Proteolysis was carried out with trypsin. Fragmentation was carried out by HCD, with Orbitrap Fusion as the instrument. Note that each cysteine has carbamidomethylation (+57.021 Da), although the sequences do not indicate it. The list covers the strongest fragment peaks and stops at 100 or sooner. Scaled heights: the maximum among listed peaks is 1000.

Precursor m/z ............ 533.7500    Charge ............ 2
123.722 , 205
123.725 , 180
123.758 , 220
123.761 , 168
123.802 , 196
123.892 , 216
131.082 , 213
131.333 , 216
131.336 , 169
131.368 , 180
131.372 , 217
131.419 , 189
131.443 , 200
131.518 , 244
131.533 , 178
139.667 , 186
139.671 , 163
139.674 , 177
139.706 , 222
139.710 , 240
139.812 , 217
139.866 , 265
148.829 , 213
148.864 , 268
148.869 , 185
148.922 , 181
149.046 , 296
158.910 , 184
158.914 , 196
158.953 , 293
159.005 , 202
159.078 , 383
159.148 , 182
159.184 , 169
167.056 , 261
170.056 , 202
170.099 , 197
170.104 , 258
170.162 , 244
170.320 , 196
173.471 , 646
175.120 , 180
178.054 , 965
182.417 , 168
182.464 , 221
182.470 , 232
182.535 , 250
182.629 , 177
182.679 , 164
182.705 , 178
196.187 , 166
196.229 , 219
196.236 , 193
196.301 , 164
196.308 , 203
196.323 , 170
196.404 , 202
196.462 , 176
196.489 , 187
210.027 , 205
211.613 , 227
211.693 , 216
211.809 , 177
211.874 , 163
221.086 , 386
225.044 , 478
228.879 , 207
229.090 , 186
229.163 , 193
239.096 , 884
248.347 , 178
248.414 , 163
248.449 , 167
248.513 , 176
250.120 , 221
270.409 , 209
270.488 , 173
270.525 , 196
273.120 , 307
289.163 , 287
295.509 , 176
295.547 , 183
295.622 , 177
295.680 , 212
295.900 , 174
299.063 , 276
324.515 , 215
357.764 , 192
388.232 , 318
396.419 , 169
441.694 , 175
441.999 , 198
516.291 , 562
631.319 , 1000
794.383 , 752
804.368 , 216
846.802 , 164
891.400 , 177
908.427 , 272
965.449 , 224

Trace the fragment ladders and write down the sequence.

The precursor is at m/z 533.7500, its charge is 2+, and its neutral mass is 1065.485 Da.

The y series is read from the C-terminus and starts from water plus a proton (19.018):
y1 175.120: +156.102 = R
y2 289.163: +114.043 = N
y3 388.232: +99.069 = V
y4 516.291: +128.059 = Q
y5 631.319: +115.028 = D
y6 794.383: +163.064 = Y
y7 908.427: +114.044 = N
y8 965.449: +57.022 = G
From the final y ion to the whole peptide (MH+): 101.04 = T

Take a proton (1.007) as the start and read the b series from the N-terminus:
b2 159.078: +158.071 = a gap consistent with A + S, or G + T
b3 273.120: +114.042 = N

The peptide in the match is TGNYDQVNR, at 1065.484 Da by calculation.

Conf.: high, 99%
Peak annotations: {"a2": 131.082, "b2": 159.078, "y1": 175.120, "b3": 273.120, "y2": 289.163, "y3": 388.232, "y4": 516.291, "y5": 631.319, "y6": 794.383, "y7-NH3": 891.400, "y7": 908.427, "y8": 965.449}